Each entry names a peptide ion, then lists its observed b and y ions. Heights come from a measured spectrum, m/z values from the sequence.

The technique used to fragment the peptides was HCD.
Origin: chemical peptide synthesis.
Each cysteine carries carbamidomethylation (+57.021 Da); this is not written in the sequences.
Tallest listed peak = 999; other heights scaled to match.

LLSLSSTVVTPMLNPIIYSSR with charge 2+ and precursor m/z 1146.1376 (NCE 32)
175.1190 : 20 "y1" | 227.1754 : 100 "b2" | 262.1510 : 20 "y2" | 314.2074 : 150 "b3" |
349.1830 : 50 "y3" | 512.2463 : 180 "y4" | 514.3235 : 50 "b5" | 601.3555 : 30 "b6" |
625.3304 : 90 "y5" | 801.4716 : 20 "b8" | 835.4672 : 180 "y7" | 949.5101 : 120 "y8" |
1062.5942 : 60 "y9" | 1193.6348 : 30 "y10" | 1290.6875 : 999 "y11" | 1391.7351 : 649 "y12" |
1490.8036 : 679 "y13" | 1589.8719 : 230 "y14" | 1690.9197 : 120 "y15" | 1777.9517 : 120 "y16" |
1864.9838 : 80 "y17"

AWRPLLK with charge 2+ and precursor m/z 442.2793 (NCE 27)
147.1128 : 689 "y1" | 258.1237 : 90 "b2" | 260.1969 : 180 "y2" | 312.6844 : 60 "b5(2+)" |
369.2265 : 50 "b6(2+)" | 373.2809 : 10 "y3" | 406.7607 : 100 "y6(2+)" | 414.2248 : 270 "b3" |
470.3337 : 160 "y4" | 511.2776 : 10 "b4" | 624.3616 : 649 "b5" | 626.4348 : 190 "y5" |
737.4457 : 999 "b6" | 812.5141 : 70 "y6"

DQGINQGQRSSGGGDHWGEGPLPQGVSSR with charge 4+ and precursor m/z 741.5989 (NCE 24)
244.0928 : 394 "b2" | 301.1143 : 197 "b3" | 349.1830 : 45 "y3" | 365.6957 : 818 "y7(2+)" |
414.1983 : 76 "b4" | 448.2514 : 30 "y4" | 505.2729 : 212 "y5" | 633.3315 : 106 "y6" |
656.2998 : 30 "b6" | 675.2916 : 61 "b20(3+)" | 685.3466 : 30 "y13(2+)" | 707.6425 : 45 "b21(3+)" |
708.3386 : 45 "y21(3+)" | 729.3218 : 15 "b15(2+)" | 730.3842 : 560 "y7" | 745.3372 : 30 "b22(3+)" |
753.8760 : 30 "y14(2+)" | 770.0320 : 106 "y23(3+)" | 797.8513 : 45 "b16(2+)" | 812.7181 : 61 "y24(3+)" |
843.4683 : 15 "y8" | 850.7325 : 484 "y25(3+)" | 868.4109 : 30 "y17(2+)" | 888.4272 : 91 "y26(3+)" |
890.8909 : 61 "b17(2+)" | 896.9217 : 76 "y18(2+)" | 901.4149 : 45 "b27(3+)" | 907.4343 : 999 "y27(3+)" |
940.4377 : 45 "y19(2+)" | 940.5211 : 30 "y9" | 983.9230 : 30 "b19(2+)" | 997.5425 : 45 "y10" |
1012.4337 : 182 "b20(2+)" | 1117.5021 : 333 "b22(2+)" | 1183.6066 : 30 "y12"

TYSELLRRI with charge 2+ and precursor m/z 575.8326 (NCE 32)
132.1019 : 125 "y1" | 265.1183 : 999 "b2" | 279.1977 : 94 "y4(2+)" | 288.2030 : 156 "y2" |
335.7398 : 406 "y5(2+)" | 352.1503 : 94 "b3" | 400.2610 : 47 "y6(2+)" | 443.7771 : 187 "y7(2+)" |
481.1929 : 78 "b4" | 510.2853 : 609 "b8(2+)" | 525.3087 : 156 "y8(2+)" | 557.3882 : 47 "y4" |
594.2770 : 47 "b5" | 670.4722 : 62 "y5" | 799.5148 : 47 "y6" | 863.4622 : 156 "b7" |
886.5469 : 234 "y7"

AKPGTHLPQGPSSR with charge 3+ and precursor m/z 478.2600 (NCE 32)
175.1190 : 40 "y1" | 200.1394 : 170 "b2" | 223.6215 : 20 "y4(2+)" | 296.6637 : 10 "b6(2+)" |
364.6879 : 190 "y7(2+)" | 421.2299 : 10 "y8(2+)" | 446.2358 : 60 "y4" | 489.7594 : 70 "y9(2+)" |
503.2572 : 180 "y5" | 540.2833 : 30 "y10(2+)" | 568.7940 : 50 "y11(2+)" | 592.3202 : 30 "b6" |
617.3204 : 739 "y12(2+)" | 631.3158 : 60 "y6" | 705.4042 : 20 "b7" | 728.3686 : 999 "y7" |
841.4526 : 150 "y8" | 978.5115 : 30 "y9"

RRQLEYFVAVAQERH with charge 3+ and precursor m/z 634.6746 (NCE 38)
156.0768 : 619 "y1" | 157.1084 : 90 "b2(2+)" | 221.1377 : 120 "b3(2+)" | 277.6797 : 70 "b4(2+)" |
285.1432 : 10 "y4(2+)" | 312.1779 : 190 "y2" | 313.2095 : 40 "b2" | 320.6617 : 80 "y5(2+)" |
342.2010 : 999 "b5(2+)" | 370.1959 : 70 "y6(2+)" | 405.7145 : 50 "y7(2+)" | 423.7327 : 480 "b6(2+)" |
441.2205 : 100 "y3" | 497.2669 : 899 "b7(2+)" | 546.8011 : 609 "b8(2+)" | 554.3521 : 30 "b4" |
569.2791 : 190 "y4" | 582.3196 : 849 "b9(2+)" | 631.8538 : 340 "b10(2+)" | 640.3162 : 669 "y5" |
667.3724 : 370 "b11(2+)" | 683.3947 : 50 "b5" | 731.4017 : 160 "b12(2+)" | 739.3846 : 390 "y6" |
795.9230 : 210 "b13(2+)" | 810.4217 : 689 "y7" | 846.4581 : 70 "b6" | 873.9736 : 30 "b14(2+)" |
909.4901 : 250 "y8" | 993.5265 : 70 "b7" | 1056.5585 : 90 "y9" | 1092.5948 : 20 "b8" |
1163.6320 : 30 "b9" | 1219.6218 : 60 "y10" | 1348.6644 : 20 "y11"

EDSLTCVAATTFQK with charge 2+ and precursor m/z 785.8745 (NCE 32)
147.1128 : 120 "y1" | 245.0768 : 280 "b2" | 275.1714 : 210 "y2" | 332.1089 : 490 "b3" |
422.2398 : 320 "y3" | 445.1929 : 70 "b4" | 513.2579 : 50 "y9(2+)" | 523.2875 : 380 "y4" |
546.2406 : 70 "b5" | 563.7817 : 10 "y10(2+)" | 624.3351 : 420 "y5" | 695.3723 : 529 "y6" |
706.2712 : 10 "b6" | 766.4094 : 999 "y7" | 805.3397 : 20 "b7" | 865.4778 : 480 "y8" |
876.3768 : 20 "b8" | 947.4139 : 10 "b9" | 1025.5084 : 639 "y9" | 1126.5562 : 629 "y10" |
1239.6401 : 50 "y11" | 1326.6722 : 40 "y12"

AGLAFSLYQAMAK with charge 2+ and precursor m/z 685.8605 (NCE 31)
129.0659 : 50 "b2" | 147.1128 : 290 "y1" | 218.1499 : 190 "y2" | 242.1499 : 999 "b3" |
313.1870 : 380 "b4" | 349.1904 : 120 "y3" | 420.2275 : 200 "y4" | 460.2554 : 90 "b5" |
548.2861 : 140 "y5" | 711.3494 : 460 "y6" | 824.4335 : 280 "y7" | 911.4655 : 919 "y8" |
1058.5339 : 779 "y9" | 1129.5710 : 300 "y10"

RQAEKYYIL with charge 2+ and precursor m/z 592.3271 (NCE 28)
132.1019 : 20 "y1" | 245.1860 : 320 "y2" | 285.1670 : 40 "b2" | 356.2041 : 60 "b3" |
388.7061 : 210 "b6(2+)" | 408.2493 : 30 "y3" | 470.2378 : 889 "b7(2+)" | 485.2467 : 270 "b4" |
526.7798 : 999 "b8(2+)" | 571.3126 : 10 "y4" | 613.3416 : 440 "b5" | 699.4076 : 20 "y5" |
776.4050 : 420 "b6" | 939.4683 : 440 "b7" | 1052.5524 : 30 "b8"

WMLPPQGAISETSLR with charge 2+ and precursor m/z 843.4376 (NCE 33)
175.1190 : 30 "y1" | 318.1271 : 170 "b2" | 431.2112 : 20 "b3" | 476.2827 : 30 "y4" |
579.8093 : 170 "y11(2+)" | 605.3253 : 10 "y5" | 628.3357 : 999 "y12(2+)" | 684.8777 : 10 "y13(2+)" |
692.3574 : 60 "y6" | 805.4414 : 40 "y7" | 876.4785 : 20 "y8" | 933.5000 : 110 "y9" |
1061.5586 : 50 "y10" | 1158.6113 : 190 "y11" | 1255.6641 : 310 "y12" | 1368.7482 : 30 "y13"

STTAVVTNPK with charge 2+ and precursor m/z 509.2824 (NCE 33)
147.1128 : 60 "y1" | 189.0870 : 240 "b2" | 244.1656 : 549 "y2" | 290.1347 : 60 "b3" |
329.2001 : 40 "y6(2+)" | 358.2085 : 230 "y3" | 361.1718 : 110 "b4" | 364.7187 : 10 "y7(2+)" |
415.2425 : 20 "y8(2+)" | 459.2562 : 500 "y4" | 558.3246 : 959 "y5" | 657.3930 : 999 "y6" |
728.4301 : 619 "y7" | 829.4778 : 559 "y8"